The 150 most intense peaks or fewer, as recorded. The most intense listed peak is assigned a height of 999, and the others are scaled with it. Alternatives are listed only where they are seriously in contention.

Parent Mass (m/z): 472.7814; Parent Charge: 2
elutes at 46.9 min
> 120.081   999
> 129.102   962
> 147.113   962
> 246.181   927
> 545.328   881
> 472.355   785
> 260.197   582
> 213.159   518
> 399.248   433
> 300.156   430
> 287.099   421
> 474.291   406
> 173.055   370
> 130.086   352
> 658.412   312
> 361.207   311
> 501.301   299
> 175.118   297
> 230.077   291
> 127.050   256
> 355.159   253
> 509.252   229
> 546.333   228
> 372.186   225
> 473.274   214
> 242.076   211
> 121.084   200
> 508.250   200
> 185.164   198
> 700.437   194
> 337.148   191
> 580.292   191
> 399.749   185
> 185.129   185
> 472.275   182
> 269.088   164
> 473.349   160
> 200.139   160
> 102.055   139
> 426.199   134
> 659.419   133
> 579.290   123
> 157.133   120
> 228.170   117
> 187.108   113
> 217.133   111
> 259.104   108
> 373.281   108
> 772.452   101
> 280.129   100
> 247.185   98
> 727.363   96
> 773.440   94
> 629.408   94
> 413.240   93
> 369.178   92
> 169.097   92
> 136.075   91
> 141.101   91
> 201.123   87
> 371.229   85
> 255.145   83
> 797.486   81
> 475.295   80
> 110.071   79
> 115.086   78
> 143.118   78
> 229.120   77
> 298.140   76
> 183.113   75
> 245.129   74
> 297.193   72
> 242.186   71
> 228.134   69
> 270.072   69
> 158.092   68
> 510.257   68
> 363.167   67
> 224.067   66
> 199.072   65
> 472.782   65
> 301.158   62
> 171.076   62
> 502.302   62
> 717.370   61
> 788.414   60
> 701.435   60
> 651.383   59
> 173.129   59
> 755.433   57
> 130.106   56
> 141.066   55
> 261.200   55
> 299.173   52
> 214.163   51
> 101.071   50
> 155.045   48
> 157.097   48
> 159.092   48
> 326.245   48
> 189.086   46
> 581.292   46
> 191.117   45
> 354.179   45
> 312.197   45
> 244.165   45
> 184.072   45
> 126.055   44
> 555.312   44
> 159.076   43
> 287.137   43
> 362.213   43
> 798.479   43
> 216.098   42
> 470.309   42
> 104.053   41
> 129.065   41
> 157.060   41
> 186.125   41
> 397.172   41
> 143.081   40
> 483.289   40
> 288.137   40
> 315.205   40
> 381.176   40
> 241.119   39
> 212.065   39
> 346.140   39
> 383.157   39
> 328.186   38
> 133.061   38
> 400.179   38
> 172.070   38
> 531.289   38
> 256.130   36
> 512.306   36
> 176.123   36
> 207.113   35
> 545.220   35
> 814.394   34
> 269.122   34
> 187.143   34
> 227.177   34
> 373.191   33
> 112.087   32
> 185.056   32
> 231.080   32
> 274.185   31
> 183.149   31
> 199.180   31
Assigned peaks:
mz,ion
147.113,y1 +K
246.181,y2 +V
501.301,y5 +PAS
315.205,y6++ +K
700.437,y7 +A
797.486,y8 +P
399.248,y8++
245.129,b2 +FP
129.102,y1-H2O
130.086,y1-NH3
228.170,y2-H2O
483.289,y5-H2O
217.133,a2
472.782,precursor++
256.130,internal PAS
297.193,internal PAK
120.081,F immonium
121.084,F immonium isotope
130.106,y1-H2O isotope
247.185,y2 isotope
399.749,y8++ isotope
502.302,y5 isotope
701.435,y7 isotope
Putative peptide: FPAKPASVK 0.99
Mods: none | Calculated mass: 943.5491 Da | Precursor error: -0.9 ppm | Share of listed intensity explained: 30% | Cleavages seen: 6 of 8 | From protein: Histone-like DNA-binding protein (Rmet_4742, Q1LE22) | Species: Cupriavidus metallidurans | Measured neutral mass: 943.548 Da | Order not fixed by the main ion series: P5-S7

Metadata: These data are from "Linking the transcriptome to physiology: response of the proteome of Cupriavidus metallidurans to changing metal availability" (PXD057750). Derived from Cupriavidus metallidurans CH34. Conditions of this sample: medium: Tris-buffered mineral salt medium with sodium gluconate. The proteins had been digested by trypsin. MS instrument: Orbitrap Exploris 480 | fragmentation: HCD.